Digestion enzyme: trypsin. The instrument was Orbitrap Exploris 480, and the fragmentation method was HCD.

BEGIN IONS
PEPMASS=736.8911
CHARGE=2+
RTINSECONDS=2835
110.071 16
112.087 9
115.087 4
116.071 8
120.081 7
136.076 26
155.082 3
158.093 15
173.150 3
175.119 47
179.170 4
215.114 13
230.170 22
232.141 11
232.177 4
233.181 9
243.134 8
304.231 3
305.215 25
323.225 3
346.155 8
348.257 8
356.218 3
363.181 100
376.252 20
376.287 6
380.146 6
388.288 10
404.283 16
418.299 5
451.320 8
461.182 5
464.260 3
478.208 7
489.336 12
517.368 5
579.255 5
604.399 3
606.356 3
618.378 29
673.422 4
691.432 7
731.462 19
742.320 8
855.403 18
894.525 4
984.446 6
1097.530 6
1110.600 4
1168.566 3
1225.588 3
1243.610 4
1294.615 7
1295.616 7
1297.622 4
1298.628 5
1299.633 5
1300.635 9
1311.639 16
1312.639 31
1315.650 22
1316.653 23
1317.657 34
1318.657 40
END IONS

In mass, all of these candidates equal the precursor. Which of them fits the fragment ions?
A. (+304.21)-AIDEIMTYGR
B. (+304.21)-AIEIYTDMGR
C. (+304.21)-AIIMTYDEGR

Option: B; peptide: (+304.21)-AIEIYTDMGR.

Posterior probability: 99%
Assignments: imm. R-NH3 (112.09); imm. Y (136.08); y1-NH3 (158.09); y1 (175.12); y2-NH3 (215.11); y2 (232.14); internal-IE (243.13); whole tag (305.22); y3-NH3 (346.16); a1 (348.26); internal-IEI (356.22); y3 (363.18); b1 (376.25); internal-YTD (380.15); y4-NH3 (461.18); y4 (478.21); b2 (489.34); y5 (579.26); b3 (618.38); b4 (731.46); y6 (742.32); y7 (855.40); b5 (894.53); y8 (984.45); y9 (1097.53); b7 (1110.60)